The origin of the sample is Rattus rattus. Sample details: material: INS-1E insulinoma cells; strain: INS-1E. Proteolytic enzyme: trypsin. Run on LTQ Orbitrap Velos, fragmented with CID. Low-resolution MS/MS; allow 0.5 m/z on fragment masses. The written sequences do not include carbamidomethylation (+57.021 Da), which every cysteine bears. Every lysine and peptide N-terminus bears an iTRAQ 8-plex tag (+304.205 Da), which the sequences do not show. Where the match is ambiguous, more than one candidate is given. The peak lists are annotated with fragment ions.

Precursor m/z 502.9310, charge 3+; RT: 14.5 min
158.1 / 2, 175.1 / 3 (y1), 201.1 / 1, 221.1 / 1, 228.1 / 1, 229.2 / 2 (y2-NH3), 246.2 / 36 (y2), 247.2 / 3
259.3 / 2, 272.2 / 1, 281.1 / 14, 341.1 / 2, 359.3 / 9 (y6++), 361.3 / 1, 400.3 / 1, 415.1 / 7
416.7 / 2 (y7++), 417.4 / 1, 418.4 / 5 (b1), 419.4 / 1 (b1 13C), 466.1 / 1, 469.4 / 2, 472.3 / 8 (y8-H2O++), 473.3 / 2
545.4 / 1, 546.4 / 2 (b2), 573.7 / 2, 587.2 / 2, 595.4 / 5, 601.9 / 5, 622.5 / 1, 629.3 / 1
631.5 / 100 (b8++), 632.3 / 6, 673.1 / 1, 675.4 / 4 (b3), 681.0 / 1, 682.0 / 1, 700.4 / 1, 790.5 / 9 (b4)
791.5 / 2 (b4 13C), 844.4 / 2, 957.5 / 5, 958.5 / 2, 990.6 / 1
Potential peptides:
1. LQEDAERDAR	0.99
Mods: only the fixed ones | Precursor mass error: -1.9 ppm | Intensity explained: 69% | Backbone bonds with an ion: 6 of 9 | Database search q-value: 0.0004